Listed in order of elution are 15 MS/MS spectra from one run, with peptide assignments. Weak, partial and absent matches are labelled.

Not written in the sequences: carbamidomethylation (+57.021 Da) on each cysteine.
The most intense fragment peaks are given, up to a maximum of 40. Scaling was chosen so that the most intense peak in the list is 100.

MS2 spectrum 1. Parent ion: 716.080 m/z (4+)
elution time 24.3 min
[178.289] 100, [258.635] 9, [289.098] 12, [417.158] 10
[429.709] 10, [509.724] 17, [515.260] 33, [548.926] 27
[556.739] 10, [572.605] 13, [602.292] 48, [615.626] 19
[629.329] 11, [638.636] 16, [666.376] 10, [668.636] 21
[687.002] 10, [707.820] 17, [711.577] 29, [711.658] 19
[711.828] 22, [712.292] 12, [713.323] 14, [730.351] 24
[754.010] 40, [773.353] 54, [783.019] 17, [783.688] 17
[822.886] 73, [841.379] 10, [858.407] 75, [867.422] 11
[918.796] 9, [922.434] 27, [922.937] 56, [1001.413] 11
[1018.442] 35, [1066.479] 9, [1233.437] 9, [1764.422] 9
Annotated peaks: y4 515.260; y5 +S 602.292; y6 +Q 730.351; y7 +Q 858.407; y7^2 429.709; y8 +C 1018.442; y8^2 509.724; b14^2 773.353; b15^2 +V 822.886; b15^3 548.926; b16^3 +A 572.605; b17^2 +Q 922.434; b18^3 +C 668.636; b19^2 +Q 1066.479; b20^3 +Q 754.010; b21^3 +S 783.019; y6-NH3 713.323; y7-NH3 841.379; y8-NH3 1001.413; prec-H2O^4 711.577; prec-NH3^4 711.828; internal-QC 289.098; internal-QCQ 417.158; b17^2 isotope 922.937
Best candidate: LVAHFAEHHGDAMEVAQCQQSPNER [0.90]
Matched intensity: 71%; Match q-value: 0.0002; Source protein: 5'-3' exoribonuclease Rnm (rnm, P77766); Position in protein: 212-236

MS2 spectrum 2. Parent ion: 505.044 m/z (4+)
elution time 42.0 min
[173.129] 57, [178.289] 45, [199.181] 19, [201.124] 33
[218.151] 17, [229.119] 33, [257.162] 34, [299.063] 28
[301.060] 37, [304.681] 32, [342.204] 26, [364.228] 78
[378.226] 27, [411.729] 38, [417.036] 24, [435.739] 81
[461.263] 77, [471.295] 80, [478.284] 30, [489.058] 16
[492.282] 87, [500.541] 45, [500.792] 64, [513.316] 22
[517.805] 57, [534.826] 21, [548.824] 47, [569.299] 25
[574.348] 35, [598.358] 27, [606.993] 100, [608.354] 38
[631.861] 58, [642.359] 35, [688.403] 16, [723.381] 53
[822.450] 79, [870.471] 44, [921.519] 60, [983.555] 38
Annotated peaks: y4 471.295; y5 +H 608.354; y5^2 304.681; y6 +D 723.381; y7 +V 822.450; y7^2 411.729; y8 +V 921.519; y8^2 461.263; y9^2 +I 517.805; y10^2 +L 574.348; y11^2 +D 631.861; y12^2 +L 688.403; b4 513.316; b4^2 257.162; b5 +E 642.359; b6^2 +L 378.226; b7 +D 870.471; b7^2 435.739; b8 +L 983.555; b8^2 492.282; b9^2 +I 548.824; b10^2 +V 598.358; prec-H2O^4 500.541; prec-NH3^4 500.792; internal-LD-CO 201.124; internal-LD 229.119; internal-LDL 342.204
Best candidate: RKLDELDLIVVDHPQVK [0.99]
Matched intensity: 72%; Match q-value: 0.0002; Source protein: Putative glucose-6-phosphate 1-epimerase (yeaD, P39173); Position in protein: 21-37

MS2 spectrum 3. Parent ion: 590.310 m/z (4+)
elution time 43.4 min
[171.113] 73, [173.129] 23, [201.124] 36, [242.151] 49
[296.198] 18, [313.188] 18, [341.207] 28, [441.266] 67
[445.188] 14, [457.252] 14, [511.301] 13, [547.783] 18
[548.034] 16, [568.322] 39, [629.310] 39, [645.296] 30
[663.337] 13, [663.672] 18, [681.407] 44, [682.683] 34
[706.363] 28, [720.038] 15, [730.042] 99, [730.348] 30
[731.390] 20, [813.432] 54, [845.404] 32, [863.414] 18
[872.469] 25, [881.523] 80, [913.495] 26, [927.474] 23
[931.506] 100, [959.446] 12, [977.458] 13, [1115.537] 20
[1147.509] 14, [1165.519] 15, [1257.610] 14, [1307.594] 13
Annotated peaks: y6 730.348; y18^3 706.363; b3 +ALG 242.151; b9 959.446; b16^2 872.469
Best candidate: ALGRDGM(ox)IEVTVTIRDNQPEK [0.60]

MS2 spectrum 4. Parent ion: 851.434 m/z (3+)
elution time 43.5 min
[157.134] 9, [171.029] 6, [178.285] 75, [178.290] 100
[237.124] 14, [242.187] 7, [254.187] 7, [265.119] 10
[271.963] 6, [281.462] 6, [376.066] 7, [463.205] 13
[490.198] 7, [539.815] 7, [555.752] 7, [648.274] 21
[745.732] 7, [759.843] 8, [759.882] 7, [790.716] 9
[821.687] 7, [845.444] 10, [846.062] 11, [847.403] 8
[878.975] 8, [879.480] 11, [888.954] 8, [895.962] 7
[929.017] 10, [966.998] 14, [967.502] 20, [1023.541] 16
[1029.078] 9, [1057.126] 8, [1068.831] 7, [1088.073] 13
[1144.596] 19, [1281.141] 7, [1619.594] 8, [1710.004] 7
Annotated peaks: y15^2 888.954; y17^2 +GV 966.998; y18^2 +L 1023.541; y21^2 +NGA 1144.596; b2 +TY 265.119; b5-NH3 490.198; a2 237.124; y17^2 isotope 967.502
Best candidate: TYNGALGVDIHEKDHPTILEMAK [0.60]

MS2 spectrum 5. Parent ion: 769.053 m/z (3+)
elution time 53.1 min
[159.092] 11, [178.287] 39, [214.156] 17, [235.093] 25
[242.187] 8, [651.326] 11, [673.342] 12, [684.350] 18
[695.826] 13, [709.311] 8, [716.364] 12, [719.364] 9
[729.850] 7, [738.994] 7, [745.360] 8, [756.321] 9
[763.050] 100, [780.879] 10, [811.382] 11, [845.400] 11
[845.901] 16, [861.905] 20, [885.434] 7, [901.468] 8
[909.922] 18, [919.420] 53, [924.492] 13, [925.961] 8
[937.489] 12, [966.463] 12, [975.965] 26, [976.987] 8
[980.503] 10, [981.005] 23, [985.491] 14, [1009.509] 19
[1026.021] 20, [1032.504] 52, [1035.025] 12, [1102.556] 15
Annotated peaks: y13^2 729.850; y14^2 +Y 811.382; y15^2 +T 861.905; y16^2 +D 919.420; y17^2 +L 975.965; y18^2 +L 1032.504; b15-NH3^2 885.434; a2 214.156; prec-H2O^3 763.050
Best candidate: QILLDTYYGRDYVEGETAAK [0.90]
Matched intensity: 41%; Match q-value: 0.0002; Source protein: Bifunctional aldehyde-alcohol dehydrogenase AdhE (adhE, P0A9Q8); Position in protein: 856-875

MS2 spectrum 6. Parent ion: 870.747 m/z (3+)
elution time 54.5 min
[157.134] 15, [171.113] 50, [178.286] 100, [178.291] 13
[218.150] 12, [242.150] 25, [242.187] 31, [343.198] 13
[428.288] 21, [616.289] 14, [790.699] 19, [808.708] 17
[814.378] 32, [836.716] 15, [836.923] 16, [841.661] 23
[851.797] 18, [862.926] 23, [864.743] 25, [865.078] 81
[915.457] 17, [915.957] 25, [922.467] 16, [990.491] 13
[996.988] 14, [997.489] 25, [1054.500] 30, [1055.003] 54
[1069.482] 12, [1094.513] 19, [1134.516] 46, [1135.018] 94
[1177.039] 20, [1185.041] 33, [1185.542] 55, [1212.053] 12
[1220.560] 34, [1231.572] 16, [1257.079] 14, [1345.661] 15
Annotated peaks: y2 +AK 218.150; y8 922.467; y10 +GD 1094.513; y11 +H 1231.572; y11^2 616.289; y17^2 915.457; y18^2 +Y 996.988; y19^2 +D 1054.500; y20^2 +C 1134.516; y21^2 +T 1185.041; y22^2 +A 1220.560; b2 +VA 171.113; b3 +A 242.150; b4 +T 343.198; y22-NH3^2 1212.053; prec-H2O^3 864.743; y17^2 isotope 915.957; y18^2 isotope 997.489; y19^2 isotope 1055.003; y20^2 isotope 1135.018; y21^2 isotope 1185.542
Best candidate: VAATCDYSAEVVLHGDNFNDTIAK [0.90]
Matched intensity: 56%; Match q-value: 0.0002; Source protein: L-threonine dehydratase catabolic TdcB (tdcB, P0AGF8); Position in protein: 114-137

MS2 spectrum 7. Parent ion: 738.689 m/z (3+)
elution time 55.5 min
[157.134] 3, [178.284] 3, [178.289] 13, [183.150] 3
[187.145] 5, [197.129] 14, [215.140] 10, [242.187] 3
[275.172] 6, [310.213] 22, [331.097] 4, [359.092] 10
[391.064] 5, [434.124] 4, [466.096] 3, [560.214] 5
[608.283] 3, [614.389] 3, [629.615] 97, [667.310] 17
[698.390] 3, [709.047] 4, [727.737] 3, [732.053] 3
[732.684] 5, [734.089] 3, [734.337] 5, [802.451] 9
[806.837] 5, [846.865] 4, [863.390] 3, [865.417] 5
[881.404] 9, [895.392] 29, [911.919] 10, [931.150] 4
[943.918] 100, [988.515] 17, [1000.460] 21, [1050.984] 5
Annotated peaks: y2 +QK 275.172; y15^2 846.865; y16^2 +P 895.392; y17^2 +P 943.918; y17^3 629.615; y18^2 +L 1000.460; y18^3 667.310; y19^2 +T 1050.984; b2 +LT 215.140; y16-CH4SO^2 863.390; y17-CH4SO^2 911.919; b2-H2O 197.129; b3-H2O 310.213; a2 187.145; prec-H2O^3 732.684
Best candidate: LTLPPGATVDHMLM(ox)ESDDQK [0.55] / LTLPPGATVDHM(ox)LMESDDQK [0.35]
The site of the modification is ambiguous.
Source protein: DNA topoisomerase 4 subunit A (parC, P0AFI3); Position in protein: 574-593

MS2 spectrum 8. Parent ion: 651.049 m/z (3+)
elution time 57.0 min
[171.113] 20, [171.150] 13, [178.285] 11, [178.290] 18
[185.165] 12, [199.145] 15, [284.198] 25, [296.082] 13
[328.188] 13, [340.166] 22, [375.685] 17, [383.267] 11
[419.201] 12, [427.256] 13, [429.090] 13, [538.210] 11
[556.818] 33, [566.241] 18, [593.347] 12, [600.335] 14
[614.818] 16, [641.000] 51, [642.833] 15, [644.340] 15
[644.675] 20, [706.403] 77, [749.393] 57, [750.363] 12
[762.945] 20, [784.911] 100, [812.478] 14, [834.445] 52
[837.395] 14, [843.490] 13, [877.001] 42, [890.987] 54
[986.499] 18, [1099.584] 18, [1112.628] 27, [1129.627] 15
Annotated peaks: y5 600.335; y10 1129.627; y13^2 +PGK 706.403; y14^2 +I 762.945; y15^2 +V 812.478; y16^2 +E 877.001; b2 +VV 199.145; b3 +E 328.188; b4 +V 427.256; a2 171.150
Best candidate: VVEVIPGKPYVGLELPNK [0.90]
Matched intensity: 24%; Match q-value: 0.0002; Source protein: DNA translocase FtsK (ftsK, Q8X5H9); Position in protein: 937-954

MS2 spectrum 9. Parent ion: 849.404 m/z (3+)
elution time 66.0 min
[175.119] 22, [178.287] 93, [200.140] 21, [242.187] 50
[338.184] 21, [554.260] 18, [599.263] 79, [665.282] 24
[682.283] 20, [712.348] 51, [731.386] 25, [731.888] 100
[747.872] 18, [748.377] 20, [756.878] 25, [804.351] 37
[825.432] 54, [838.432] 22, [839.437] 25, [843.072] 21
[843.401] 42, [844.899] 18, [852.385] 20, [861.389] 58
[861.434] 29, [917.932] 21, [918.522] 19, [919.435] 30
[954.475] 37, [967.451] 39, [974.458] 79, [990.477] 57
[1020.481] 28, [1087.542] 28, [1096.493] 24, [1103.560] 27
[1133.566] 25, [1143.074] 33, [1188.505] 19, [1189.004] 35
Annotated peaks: y1 +R 175.119; y2 +Y 338.184; y4 +NM(ox) 599.263; y5 +I 712.348; y6 +L 825.432; y7 +E 954.475; b7 919.435; b8 +T 1020.481; b9 +L 1133.566; b14^2 861.389; b15^2 +L 917.932; b14-H2O^2 852.385; b18-NH3^2 1096.493; prec-H2O^3 843.401
Best candidate: LYDHLNYTLTDDQELINM(ox)YR [0.90]
Matched intensity: 36%; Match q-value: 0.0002; Source protein: OriC-binding nucleoid-associated protein (cnu, P64469); Position in protein: 22-41

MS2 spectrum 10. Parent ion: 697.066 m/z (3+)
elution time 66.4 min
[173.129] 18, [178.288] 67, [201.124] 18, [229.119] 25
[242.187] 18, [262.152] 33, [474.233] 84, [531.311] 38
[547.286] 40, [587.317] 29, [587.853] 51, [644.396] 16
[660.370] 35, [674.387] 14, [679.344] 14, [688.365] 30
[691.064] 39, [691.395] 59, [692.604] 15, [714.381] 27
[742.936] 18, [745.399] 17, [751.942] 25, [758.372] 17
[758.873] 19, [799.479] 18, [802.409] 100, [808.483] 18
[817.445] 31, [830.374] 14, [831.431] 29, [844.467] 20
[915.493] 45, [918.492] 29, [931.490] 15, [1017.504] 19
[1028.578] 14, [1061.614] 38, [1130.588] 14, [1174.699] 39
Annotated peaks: y2 +SR 262.152; y4 +PD 474.233; y5 +I 587.317; y6 +T 688.365; y7 +N 802.409; y8 +I 915.493; y9 +L 1028.578; b10 1061.614; b10^2 531.311; b11 +L 1174.699; b11^2 587.853; b12^2 +I 644.396; b14^2 +NT 751.942; b15^2 +I 808.483; b14-H2O^2 742.936; b15-H2O^2 799.479; prec-H2O^3 691.064; prec-NH3^3 691.395
Best candidate: LQHIINGTLALINTIPDSR [0.90]
Matched intensity: 57%; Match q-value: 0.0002; Source protein: Replication restart protein PriA (priA, P17888); Position in protein: 701-719

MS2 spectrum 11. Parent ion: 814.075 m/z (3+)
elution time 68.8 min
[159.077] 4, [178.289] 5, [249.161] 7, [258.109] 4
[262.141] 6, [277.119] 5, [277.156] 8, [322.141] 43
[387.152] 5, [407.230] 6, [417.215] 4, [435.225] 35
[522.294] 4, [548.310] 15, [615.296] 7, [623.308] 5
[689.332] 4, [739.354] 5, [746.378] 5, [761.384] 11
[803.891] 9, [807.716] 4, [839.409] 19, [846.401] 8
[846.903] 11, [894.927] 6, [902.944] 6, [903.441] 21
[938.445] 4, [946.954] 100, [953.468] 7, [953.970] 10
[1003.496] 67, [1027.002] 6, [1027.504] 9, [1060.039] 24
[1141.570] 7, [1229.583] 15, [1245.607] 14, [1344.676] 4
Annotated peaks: y2 +DK 262.141; y4 +FI 522.294; y10 1245.607; y10^2 623.308; y11 +V 1344.676; y12^2 +F 746.378; y13^2 +D 803.891; y14^2 +A 839.409; y15^2 +Q 903.441; y16^2 +S 946.954; y17^2 +I 1003.496; y18^2 +L 1060.039; y19^2 +Y 1141.570; y19^3 761.384; b2 +SA 159.077; b3 +Y 322.141; b4 +L 435.225; b5 +I 548.310; y15-NH3^2 894.927; y16-NH3^2 938.445; b4-H2O 417.215; a4 407.230; internal-YL-CO 249.161; internal-YL 277.156
Best candidate: SAYLISQADFVGCHQLQFIDK [0.99]
Matched intensity: 79%; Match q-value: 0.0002; Source protein: Probable pyruvate-flavodoxin oxidoreductase (ydbK, P52647); Position in protein: 477-497

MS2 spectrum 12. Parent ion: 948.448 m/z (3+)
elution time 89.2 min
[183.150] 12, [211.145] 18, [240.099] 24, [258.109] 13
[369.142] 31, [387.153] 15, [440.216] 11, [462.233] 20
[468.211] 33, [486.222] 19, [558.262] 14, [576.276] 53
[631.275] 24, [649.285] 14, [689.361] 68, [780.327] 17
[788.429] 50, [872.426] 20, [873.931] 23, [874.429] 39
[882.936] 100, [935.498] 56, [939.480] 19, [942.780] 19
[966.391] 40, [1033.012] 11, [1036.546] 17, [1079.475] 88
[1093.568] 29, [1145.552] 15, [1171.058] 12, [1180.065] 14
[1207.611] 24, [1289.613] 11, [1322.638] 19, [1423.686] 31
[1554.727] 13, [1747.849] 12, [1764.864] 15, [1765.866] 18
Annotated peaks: y4 462.233; y5 +N 576.276; y6 +I 689.361; y7 +V 788.429; y8 +F 935.498; y9 +T 1036.546; y10 +G 1093.568; y11 +N 1207.611; y12 +D 1322.638; y13 +T 1423.686; y14 +M 1554.727; y16 +PL 1764.864; y16^2 882.936; y17^2 +I 939.480; b2 +EQ 258.109; b3 +E 387.153; b4 +V 486.222; b5 +Y 649.285; b6 +M 780.327; b8 +GE 966.391; b9 +I 1079.475; b11 +PL 1289.613; y5-H2O 558.262; y16-NH3 1747.849; y16-H2O^2 873.931; y16-NH3^2 874.429; y21-NH3^2 1171.058; b2-H2O 240.099; b3-H2O 369.142; b4-H2O 468.211; b5-H2O 631.275; prec-NH3^3 942.780; internal-IP-CO 183.150; internal-IP 211.145; y16 isotope 1765.866
Best candidate: EQEVYMGEIPLMTDNGTFVINGTER [0.99]
Matched intensity: 93%; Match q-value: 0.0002; Source protein: DNA-directed RNA polymerase subunit beta (rpoB, P0A8V4); Position in protein: 119-143

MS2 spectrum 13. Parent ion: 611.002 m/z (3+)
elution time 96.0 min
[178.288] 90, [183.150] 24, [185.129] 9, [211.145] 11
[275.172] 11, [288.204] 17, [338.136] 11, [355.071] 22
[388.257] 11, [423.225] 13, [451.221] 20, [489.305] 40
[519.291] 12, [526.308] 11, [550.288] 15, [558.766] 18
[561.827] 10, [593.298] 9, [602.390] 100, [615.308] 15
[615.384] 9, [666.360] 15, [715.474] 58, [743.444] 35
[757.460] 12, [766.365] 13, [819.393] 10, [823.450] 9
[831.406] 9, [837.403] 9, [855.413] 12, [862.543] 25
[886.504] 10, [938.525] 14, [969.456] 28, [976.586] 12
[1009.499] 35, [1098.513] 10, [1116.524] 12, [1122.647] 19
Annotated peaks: y3 +GAK 275.172; y4 +L 388.257; y5 +T 489.305; y6 +I 602.390; y7 +L 715.474; y8 +F 862.543; y9 +N 976.586; b8 855.413; b9 +N 969.456; b10 +F 1116.524; b3-H2O 338.136; b4-H2O 451.221; b5-H2O 550.288; b7-H2O 766.365; b8-H2O 837.403; b10-H2O 1098.513
Best candidate: EPEIVDTANFLITLGAK [0.90]
Matched intensity: 47%; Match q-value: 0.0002; Source protein: UDP-N-acetylglucosamine 1-carboxyvinyltransferase (murA, Q8X9J9); Position in protein: 188-204

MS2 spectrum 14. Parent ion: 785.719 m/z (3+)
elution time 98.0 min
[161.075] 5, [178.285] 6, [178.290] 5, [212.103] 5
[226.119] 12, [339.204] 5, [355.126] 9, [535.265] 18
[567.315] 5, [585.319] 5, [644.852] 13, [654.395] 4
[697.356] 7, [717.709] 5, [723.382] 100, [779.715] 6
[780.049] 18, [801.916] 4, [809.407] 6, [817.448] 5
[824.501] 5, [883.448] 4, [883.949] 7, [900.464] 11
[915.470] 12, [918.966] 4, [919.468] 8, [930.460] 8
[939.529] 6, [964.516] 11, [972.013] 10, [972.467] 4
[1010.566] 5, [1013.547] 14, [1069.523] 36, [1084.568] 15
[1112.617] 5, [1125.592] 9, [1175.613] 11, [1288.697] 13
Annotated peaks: y5 585.319; y8 +DTV 900.464; y9 +L 1013.547; y10 +V 1112.617; y15^2 883.448; y16^2 +A 918.966; b3-NH3 355.126; prec-H2O^3 779.715; prec-NH3^3 780.049; y15^2 isotope 883.949; y16^2 isotope 919.468
Best candidate: QDQFAFEEFTVLDTVIMGHK [0.90]
Matched intensity: 20%; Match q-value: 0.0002; Source protein: Probable ATP-binding protein YbiT (ybiT, P0A9U5); Position in protein: 71-90

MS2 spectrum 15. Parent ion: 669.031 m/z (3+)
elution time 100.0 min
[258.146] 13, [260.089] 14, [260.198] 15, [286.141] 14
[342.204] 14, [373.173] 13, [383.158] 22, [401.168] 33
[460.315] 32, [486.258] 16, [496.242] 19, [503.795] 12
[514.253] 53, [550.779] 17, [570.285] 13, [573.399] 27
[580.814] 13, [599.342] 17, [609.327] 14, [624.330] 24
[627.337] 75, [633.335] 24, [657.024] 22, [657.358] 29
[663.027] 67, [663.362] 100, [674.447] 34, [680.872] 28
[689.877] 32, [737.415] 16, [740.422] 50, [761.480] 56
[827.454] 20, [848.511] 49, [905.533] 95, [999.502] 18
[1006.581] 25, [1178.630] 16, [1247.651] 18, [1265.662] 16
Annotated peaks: y2 +LK 260.198; y4 +SL 460.315; y5 +I 573.399; y6 +T 674.447; y7 +S 761.480; y8 +S 848.511; y9 +G 905.533; y10 +T 1006.581; y10^2 503.795; y12 +GD 1178.630; y13 +S 1265.662; y13^2 633.335; y14^2 +L 689.877; y12-H2O^2 580.814; y13-H2O 1247.651; y13-H2O^2 624.330; y14-H2O^2 680.872; y15-H2O^2 737.415; b4-NH3 383.158; b5-NH3 496.242; b6-NH3 609.327; prec-NH3^3 663.027; internal-LSG 258.146; internal-SGD 260.089; internal-GLD 286.141; internal-LDL 342.204; internal-LSGD 373.173; prec-NH3^3 isotope 663.362
Best candidate: NGLDLILSGDTGSSTISLLK selected as M+1 [0.90]
Matched intensity: 69%

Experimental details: The sample was prepared from Escherichia coli. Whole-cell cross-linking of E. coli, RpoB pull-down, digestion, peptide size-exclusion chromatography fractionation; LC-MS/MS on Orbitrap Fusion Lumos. Sample conditions: fraction: peptide SEC fraction 8. Digested with trypsin. Acquisition: HCD on Orbitrap Fusion Lumos.